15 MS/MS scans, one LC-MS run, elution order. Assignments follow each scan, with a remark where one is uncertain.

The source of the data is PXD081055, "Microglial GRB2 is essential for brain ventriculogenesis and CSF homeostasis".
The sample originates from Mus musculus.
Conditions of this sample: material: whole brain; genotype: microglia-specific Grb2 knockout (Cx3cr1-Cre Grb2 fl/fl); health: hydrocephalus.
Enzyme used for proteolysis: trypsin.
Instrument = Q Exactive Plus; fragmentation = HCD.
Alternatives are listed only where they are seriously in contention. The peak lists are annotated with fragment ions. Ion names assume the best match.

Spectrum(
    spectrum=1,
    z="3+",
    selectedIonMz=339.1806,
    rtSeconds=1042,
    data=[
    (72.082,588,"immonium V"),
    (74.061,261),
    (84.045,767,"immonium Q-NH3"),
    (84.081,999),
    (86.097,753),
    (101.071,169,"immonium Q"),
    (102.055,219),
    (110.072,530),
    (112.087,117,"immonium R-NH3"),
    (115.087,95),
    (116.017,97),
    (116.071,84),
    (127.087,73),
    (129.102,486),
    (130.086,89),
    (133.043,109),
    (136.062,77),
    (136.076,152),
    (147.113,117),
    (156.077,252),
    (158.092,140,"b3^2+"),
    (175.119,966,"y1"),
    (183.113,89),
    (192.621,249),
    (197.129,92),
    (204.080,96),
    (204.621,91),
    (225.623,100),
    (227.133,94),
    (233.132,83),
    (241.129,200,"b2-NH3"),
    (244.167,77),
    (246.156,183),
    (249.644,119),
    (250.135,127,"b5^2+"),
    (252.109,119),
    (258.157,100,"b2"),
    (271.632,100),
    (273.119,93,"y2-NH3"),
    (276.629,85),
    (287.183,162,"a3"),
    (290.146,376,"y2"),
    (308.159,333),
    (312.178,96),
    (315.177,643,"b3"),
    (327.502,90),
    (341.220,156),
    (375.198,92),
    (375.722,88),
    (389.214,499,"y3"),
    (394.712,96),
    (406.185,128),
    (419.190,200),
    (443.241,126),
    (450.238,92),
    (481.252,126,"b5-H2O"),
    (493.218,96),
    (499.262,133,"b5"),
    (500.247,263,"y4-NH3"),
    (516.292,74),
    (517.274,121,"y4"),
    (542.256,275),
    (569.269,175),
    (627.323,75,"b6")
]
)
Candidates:
* SR(me)GPSQVDR - 0.90
Modified residues: methylation on R2
Molecular formula: C40H70N16O15
Cleavages seen: 6 of 8
From protein: Membrane-associated phosphatidylinositol transfer protein 1 (Pitpnm1, O35954)
Taxon: Mus musculus
Stretches of unproven order: S1-R2, P4-S5

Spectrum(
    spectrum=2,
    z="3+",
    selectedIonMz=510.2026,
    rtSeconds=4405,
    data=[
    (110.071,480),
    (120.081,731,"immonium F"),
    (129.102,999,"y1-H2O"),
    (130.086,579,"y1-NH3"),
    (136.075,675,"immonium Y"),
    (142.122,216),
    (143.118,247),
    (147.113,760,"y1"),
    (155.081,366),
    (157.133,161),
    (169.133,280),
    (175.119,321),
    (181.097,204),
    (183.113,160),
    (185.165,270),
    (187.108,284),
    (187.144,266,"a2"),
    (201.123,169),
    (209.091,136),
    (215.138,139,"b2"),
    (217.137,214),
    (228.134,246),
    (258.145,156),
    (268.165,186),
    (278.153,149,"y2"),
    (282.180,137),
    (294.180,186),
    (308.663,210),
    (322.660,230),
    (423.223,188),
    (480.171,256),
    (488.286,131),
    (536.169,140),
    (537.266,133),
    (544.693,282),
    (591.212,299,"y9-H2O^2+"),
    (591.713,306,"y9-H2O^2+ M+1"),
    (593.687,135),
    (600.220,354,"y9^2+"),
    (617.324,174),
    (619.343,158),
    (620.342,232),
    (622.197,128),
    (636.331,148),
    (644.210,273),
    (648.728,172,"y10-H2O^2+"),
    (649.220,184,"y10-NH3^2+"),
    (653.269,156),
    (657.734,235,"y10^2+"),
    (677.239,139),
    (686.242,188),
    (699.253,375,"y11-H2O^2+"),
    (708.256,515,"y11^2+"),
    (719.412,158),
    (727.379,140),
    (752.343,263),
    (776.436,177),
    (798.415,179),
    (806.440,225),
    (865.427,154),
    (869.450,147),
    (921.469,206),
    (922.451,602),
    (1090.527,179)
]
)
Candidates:
* LTDSQNFDEYMK, carrying a calcium ion in place of two protons (+37.947 Da) at an undetermined site - 0.40
* something else - 0.60

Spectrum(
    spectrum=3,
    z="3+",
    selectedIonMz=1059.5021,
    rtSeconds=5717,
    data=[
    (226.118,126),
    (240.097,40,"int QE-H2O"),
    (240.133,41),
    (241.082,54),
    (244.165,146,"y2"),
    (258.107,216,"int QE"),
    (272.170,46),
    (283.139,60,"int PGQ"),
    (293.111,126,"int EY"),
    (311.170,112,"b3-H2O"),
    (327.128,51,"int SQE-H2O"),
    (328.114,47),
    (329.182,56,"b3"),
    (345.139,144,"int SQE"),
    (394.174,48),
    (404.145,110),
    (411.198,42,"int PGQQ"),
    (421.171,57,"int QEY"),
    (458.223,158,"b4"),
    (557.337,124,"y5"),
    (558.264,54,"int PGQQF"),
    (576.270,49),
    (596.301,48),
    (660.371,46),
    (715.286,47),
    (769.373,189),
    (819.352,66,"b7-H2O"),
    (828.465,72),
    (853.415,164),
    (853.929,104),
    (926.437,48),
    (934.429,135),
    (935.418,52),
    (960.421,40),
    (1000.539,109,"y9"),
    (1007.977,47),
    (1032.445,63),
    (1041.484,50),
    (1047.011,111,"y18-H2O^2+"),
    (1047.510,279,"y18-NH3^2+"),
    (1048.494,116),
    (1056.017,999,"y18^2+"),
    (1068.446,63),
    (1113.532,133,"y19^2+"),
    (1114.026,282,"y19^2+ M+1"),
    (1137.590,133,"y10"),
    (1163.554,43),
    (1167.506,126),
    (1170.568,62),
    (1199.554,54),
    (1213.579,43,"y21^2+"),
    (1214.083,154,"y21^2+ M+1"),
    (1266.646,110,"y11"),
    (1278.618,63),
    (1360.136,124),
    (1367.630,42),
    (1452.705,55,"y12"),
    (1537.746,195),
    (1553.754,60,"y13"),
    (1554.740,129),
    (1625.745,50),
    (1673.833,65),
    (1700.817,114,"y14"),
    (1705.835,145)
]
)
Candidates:
* LSQEYESIDPGQQFTWEHSNLEANKPK as its M+1 isotope - 0.50
* LSQEYESIDPGQ(deam)QFTWEHSNLEANKPK - 0.05
* LSQEYESIDPGQQ(deam)FTWEHSNLEANKPK - 0.05
* something else - 0.40

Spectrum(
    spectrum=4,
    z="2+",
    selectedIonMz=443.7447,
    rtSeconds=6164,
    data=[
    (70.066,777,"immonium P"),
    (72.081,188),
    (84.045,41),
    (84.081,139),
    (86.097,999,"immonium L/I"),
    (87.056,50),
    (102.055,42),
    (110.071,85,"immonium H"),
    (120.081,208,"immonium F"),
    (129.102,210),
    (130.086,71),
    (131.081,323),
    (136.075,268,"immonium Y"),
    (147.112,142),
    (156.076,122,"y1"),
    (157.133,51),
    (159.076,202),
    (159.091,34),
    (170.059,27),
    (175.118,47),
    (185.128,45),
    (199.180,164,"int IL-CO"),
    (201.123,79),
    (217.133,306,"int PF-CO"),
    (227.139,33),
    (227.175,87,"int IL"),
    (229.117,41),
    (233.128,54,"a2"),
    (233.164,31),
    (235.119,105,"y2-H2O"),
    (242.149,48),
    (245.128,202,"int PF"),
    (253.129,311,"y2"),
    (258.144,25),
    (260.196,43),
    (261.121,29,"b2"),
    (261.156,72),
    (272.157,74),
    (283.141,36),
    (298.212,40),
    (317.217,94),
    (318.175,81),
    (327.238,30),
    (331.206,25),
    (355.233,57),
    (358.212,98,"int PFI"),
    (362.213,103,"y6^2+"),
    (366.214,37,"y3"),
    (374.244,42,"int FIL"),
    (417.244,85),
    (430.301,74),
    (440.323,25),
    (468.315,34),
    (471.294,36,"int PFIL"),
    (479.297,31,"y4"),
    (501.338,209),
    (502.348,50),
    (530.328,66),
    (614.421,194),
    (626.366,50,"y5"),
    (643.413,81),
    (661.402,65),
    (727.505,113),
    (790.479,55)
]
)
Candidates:
* YPFILPH - 0.90
Modified residues: none
Molecular formula: C46H63N9O9
Cleavages seen: 6 of 6
Stretches of unproven order: none

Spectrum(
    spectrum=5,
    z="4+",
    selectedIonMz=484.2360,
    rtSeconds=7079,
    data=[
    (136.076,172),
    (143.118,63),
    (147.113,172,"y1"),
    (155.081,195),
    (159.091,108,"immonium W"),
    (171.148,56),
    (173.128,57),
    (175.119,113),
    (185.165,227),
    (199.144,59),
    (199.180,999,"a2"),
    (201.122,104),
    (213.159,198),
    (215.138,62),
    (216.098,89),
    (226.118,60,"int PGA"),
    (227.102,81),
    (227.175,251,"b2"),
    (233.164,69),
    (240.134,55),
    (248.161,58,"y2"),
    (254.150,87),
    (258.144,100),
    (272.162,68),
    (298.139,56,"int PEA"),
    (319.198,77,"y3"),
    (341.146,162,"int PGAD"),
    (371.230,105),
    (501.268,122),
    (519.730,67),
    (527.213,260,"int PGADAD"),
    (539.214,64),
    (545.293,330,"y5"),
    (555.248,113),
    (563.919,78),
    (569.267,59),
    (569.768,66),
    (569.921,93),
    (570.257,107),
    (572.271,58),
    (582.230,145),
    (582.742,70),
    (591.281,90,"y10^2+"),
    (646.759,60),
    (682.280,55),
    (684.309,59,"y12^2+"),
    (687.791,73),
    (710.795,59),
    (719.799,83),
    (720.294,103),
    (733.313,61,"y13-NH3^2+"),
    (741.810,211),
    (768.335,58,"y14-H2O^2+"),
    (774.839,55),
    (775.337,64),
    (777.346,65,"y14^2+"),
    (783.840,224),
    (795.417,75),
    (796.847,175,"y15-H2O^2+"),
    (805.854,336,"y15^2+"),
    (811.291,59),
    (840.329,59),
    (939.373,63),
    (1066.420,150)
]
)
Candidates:
* IIPGADADVVVWDPEATK with a calcium ion in place of two protons (+37.947 Da) (unlocalised) - 0.90
From protein: Dihydropyrimidinase-related protein 5 (Dpysl5, Q9EQF6)
Taxon: Mus musculus

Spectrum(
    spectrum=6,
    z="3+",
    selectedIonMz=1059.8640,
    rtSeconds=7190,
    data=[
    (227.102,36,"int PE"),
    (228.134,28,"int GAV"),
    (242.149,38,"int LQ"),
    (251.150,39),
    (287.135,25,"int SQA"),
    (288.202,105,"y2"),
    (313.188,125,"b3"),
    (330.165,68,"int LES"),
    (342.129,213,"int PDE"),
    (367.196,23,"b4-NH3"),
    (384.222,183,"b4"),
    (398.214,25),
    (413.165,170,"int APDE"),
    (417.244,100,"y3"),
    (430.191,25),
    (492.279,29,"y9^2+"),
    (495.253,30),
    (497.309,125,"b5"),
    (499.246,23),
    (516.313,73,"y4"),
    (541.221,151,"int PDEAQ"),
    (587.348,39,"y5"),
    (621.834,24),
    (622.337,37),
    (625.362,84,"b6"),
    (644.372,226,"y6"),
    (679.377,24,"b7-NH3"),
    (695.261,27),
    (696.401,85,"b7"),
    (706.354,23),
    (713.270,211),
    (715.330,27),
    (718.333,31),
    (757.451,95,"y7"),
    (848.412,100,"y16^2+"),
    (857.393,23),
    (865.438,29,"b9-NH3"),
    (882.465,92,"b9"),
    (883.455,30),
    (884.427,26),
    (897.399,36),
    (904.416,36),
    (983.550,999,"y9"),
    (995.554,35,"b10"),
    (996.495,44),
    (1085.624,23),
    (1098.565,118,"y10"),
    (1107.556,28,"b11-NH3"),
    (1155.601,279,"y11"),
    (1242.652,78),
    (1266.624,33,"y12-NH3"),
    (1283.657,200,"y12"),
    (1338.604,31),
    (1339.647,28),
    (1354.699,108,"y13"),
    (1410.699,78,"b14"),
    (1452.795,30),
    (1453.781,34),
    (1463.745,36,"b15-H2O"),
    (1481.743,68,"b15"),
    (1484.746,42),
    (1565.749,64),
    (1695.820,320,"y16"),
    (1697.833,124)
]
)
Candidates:
* ALQALQAGELESQAAPDEAQGDPELGAVELR as its M+1 isotope - 0.90
Modified residues: none
Molecular formula: C134H218N38O51
Cleavages seen: 20 of 30
Stretches of unproven order: A1-Q3, G8-E9, E11-A14, P16-E18, P23-E24, L30-R31

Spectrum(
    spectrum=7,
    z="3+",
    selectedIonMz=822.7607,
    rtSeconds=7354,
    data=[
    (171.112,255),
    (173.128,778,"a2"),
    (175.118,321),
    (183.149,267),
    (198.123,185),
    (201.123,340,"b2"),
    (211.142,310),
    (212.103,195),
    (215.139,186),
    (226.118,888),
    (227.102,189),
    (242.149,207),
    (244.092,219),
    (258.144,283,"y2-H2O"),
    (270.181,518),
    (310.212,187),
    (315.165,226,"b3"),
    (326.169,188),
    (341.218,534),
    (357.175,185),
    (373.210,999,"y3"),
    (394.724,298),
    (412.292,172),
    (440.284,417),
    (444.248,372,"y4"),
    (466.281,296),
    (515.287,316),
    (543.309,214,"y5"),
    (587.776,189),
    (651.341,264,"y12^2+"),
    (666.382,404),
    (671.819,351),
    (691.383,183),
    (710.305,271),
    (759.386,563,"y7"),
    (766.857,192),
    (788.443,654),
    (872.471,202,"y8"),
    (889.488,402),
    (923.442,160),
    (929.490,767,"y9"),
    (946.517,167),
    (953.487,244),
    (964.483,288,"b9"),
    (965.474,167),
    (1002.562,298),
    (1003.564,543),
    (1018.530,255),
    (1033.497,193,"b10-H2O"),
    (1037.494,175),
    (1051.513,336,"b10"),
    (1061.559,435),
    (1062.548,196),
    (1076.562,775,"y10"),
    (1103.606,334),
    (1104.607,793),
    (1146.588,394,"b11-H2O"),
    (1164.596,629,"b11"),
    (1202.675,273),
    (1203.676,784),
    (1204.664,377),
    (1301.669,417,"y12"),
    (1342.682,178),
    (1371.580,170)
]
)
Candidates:
* SLNVDGLHQSLPQFGITDVAPEK as its M+1 isotope - 0.99
Modified residues: none
Molecular formula: C109H173N29O36
Cleavages seen: 12 of 22
From protein: Receptor-type tyrosine-protein phosphatase R (Ptprr, Q62132)
Taxon: Mus musculus
Stretches of unproven order: S1-L2, V4-Q9, P12-Q13, T17-D18, P21-K23

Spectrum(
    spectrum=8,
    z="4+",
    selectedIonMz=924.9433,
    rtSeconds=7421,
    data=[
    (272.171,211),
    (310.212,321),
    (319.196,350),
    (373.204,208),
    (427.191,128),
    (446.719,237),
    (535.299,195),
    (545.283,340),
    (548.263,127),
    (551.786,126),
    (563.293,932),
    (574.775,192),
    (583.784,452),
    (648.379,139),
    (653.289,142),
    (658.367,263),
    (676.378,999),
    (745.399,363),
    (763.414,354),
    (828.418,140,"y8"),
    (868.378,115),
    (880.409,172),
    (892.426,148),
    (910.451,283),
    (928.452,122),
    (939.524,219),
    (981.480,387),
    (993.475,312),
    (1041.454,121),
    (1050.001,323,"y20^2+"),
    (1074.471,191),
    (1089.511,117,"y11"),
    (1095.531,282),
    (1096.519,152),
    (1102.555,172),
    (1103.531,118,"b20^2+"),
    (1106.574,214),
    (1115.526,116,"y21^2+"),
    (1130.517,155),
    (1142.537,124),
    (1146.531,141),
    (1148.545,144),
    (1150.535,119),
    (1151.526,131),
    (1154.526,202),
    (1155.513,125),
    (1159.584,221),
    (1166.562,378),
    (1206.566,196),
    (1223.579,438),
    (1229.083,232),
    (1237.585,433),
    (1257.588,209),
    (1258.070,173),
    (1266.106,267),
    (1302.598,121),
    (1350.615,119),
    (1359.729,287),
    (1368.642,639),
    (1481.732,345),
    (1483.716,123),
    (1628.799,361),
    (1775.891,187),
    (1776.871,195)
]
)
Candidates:
* LSDSSFVANLPNGYMPDLQRPESSSSSPASPATER as its M+2 isotope - 0.55
* something else - 0.45

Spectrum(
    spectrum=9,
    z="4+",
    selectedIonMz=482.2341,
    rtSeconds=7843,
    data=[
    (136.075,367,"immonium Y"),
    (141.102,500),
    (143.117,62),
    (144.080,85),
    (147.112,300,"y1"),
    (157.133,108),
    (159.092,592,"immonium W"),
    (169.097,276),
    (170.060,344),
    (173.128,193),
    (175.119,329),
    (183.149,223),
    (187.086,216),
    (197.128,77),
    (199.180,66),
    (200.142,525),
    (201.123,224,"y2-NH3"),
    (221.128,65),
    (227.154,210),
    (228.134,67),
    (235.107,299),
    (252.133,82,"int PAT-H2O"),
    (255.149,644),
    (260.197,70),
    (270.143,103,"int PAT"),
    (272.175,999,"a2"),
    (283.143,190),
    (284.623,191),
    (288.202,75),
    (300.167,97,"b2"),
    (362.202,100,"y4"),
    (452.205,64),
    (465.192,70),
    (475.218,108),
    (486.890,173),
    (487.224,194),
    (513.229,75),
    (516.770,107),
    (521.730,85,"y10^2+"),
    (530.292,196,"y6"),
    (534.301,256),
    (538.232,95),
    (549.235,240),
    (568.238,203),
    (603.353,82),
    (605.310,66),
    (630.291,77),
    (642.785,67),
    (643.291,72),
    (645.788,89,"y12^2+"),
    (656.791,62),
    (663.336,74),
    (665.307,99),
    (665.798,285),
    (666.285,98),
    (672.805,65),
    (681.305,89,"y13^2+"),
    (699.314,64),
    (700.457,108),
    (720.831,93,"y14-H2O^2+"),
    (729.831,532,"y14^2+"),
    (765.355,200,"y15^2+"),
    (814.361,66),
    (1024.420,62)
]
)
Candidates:
* WLPAPATFPVYDPASGAK, carrying a calcium ion in place of two protons (+37.947 Da) at an undetermined site - 0.90
From protein: Succinate-semialdehyde dehydrogenase, mitochondrial (Aldh5a1, Q8BWF0)
Taxon: Mus musculus

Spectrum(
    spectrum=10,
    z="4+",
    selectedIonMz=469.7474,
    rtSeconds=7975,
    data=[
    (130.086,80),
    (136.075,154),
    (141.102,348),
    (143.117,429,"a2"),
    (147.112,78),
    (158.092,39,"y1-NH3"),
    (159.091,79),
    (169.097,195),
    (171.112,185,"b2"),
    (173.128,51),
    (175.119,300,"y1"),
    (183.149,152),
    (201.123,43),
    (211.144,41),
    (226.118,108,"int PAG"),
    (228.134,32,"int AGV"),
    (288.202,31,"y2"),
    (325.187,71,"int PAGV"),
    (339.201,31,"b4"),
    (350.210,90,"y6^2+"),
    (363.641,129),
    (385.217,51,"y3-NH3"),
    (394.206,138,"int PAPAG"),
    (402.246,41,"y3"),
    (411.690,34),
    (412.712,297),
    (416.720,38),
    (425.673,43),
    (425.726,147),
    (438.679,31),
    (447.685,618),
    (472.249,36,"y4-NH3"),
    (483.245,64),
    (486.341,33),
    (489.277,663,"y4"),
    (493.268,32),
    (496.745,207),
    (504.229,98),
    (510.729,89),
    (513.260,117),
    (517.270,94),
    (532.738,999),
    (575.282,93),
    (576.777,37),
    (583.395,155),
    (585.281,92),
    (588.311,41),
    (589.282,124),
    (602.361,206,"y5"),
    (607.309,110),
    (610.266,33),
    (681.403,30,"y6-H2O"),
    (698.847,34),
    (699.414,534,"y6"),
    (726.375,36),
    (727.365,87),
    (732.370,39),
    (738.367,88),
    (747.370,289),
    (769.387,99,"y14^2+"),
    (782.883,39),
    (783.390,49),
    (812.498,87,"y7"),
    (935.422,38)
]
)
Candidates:
* VAPAPAGVFTDIPISNIR plus a calcium ion in place of two protons (+37.947 Da), site not determined - 0.90
From protein: Dihydrolipoyllysine-residue acetyltransferase component of pyruvate dehydrogenase complex, mitochondrial (Dlat, Q8BMF4)
Taxon: Mus musculus

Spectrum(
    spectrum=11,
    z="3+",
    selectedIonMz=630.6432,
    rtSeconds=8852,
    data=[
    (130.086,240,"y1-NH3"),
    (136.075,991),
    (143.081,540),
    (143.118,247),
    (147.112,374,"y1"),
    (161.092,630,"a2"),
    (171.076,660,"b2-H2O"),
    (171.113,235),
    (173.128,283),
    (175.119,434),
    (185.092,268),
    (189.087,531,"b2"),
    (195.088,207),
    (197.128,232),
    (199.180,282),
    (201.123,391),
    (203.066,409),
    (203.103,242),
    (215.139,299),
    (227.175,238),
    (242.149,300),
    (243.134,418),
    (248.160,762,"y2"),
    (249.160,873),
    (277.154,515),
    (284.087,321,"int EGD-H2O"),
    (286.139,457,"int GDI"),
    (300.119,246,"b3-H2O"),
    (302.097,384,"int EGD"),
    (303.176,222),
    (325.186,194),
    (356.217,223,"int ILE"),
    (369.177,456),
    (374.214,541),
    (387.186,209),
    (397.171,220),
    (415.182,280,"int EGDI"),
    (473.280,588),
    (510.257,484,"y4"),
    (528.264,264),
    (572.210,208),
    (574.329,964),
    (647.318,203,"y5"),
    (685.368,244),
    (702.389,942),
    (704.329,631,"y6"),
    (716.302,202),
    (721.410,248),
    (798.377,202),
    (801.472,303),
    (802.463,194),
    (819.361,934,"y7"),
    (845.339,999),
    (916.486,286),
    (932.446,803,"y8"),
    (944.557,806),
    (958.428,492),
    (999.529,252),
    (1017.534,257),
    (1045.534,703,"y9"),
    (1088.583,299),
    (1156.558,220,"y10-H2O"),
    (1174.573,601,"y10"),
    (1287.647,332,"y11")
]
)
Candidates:
* STEGDILELIDGHFDTK - 0.99
Modified residues: none
Molecular formula: C82H128N20O31
Cleavages seen: 11 of 16
From protein: Enolase-phosphatase E1 (Enoph1, Q8BGB7)
Taxon: Mus musculus
Stretches of unproven order: S1-T2, E3-I6, F14-D15

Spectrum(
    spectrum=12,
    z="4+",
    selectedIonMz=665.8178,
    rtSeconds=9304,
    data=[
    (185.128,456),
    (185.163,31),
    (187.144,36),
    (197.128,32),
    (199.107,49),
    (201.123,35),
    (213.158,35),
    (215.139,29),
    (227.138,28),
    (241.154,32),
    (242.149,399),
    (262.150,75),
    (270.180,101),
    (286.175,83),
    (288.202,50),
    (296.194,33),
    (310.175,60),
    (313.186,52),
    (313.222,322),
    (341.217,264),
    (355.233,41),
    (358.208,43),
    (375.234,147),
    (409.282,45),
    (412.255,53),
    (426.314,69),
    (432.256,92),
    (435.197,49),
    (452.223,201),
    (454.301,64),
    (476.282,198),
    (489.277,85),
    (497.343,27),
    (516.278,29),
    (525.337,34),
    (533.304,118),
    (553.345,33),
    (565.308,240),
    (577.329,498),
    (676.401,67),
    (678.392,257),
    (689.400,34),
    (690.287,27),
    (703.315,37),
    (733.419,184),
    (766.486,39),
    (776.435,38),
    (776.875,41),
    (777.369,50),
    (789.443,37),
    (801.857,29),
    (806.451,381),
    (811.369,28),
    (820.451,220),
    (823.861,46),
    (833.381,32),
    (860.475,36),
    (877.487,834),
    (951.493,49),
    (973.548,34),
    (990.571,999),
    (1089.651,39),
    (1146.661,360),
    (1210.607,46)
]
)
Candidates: no peptide assigned

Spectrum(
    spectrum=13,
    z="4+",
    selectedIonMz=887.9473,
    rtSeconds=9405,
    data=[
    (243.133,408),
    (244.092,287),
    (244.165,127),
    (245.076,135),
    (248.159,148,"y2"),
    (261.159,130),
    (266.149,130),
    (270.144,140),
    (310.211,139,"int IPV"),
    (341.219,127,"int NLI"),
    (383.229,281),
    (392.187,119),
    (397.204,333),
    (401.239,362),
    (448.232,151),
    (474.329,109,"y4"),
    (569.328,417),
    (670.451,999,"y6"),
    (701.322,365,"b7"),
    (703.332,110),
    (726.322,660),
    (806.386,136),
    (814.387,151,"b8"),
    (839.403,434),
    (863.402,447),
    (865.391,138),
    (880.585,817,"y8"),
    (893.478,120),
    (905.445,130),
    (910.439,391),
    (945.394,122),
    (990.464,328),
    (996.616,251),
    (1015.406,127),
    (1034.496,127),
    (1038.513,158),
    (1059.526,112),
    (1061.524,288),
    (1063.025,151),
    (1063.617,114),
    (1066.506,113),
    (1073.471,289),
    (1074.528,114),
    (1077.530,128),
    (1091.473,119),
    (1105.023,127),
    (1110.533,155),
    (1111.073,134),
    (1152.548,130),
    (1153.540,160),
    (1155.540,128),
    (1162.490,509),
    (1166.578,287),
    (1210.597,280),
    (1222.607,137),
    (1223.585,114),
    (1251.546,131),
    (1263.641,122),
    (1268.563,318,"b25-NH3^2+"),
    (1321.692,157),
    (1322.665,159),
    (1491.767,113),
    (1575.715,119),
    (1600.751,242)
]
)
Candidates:
* AAEDSNLISGFGVAEGSEKVAEDEFDPIPVLITK as its M+1 isotope - 0.60
* something else - 0.40

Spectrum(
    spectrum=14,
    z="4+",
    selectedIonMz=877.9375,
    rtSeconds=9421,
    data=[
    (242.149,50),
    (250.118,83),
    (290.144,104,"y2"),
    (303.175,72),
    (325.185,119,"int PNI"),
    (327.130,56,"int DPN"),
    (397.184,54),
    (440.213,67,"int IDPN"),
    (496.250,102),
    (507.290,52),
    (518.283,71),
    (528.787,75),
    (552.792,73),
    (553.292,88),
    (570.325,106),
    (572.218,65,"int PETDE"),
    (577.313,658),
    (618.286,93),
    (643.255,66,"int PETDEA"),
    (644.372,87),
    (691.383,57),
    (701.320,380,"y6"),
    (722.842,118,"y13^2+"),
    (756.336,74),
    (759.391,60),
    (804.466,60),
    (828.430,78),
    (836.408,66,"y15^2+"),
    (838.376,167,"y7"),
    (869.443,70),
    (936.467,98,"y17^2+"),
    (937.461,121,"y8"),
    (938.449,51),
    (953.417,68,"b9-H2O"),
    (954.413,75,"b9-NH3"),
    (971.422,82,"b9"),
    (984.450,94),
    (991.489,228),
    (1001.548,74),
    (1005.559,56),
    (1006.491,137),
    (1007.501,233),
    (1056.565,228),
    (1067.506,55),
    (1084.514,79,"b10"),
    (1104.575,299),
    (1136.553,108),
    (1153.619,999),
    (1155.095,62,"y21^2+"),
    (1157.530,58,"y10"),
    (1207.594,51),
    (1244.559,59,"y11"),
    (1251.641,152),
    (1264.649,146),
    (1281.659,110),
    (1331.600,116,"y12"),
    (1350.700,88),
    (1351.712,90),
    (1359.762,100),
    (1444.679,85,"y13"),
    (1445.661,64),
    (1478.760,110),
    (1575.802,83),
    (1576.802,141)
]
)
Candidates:
* NTPETDEALIDPNILSLNILSSGYVHPAQDDR as its M+1 isotope - 0.90
Modified residues: none
Molecular formula: C151H239N41O55
Cleavages seen: 13 of 31
From protein: Kinesin-like protein KIF1A (Kif1a, P33173)
Taxon: Mus musculus
Stretches of unproven order: N1-L9, P12-L15, S16-L17, N18-I19, G23-Y24, P27-D30, D31-R32

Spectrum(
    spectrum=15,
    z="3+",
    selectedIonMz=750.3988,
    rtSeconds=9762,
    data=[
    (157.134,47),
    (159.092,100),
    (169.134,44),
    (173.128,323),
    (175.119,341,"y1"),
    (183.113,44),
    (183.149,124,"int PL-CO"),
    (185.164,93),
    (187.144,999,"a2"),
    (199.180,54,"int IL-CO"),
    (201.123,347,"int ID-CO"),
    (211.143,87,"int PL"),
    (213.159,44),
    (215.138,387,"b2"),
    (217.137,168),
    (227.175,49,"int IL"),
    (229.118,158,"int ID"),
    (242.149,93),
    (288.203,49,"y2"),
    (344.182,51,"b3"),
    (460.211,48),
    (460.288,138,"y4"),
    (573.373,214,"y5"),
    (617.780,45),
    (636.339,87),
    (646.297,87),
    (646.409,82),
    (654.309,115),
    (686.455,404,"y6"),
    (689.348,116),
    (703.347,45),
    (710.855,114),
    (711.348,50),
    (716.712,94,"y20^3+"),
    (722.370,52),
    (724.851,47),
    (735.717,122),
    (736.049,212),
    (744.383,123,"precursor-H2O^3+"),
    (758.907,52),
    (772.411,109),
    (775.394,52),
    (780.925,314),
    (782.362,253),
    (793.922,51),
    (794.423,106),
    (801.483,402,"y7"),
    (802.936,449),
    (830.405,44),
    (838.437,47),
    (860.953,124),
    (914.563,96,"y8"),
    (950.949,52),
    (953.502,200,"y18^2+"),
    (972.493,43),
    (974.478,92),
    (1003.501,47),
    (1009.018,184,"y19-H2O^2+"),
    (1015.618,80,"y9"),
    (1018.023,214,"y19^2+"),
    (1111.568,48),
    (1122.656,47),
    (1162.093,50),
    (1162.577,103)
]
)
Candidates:
* TLESVDPLGGLNTIDILTAIR, carrying a potassium ion in place of a proton (+37.956 Da) at an undetermined site - 0.90
From protein: Dynamin-1-like protein (Dnm1l, Q8K1M6)
Taxon: Mus musculus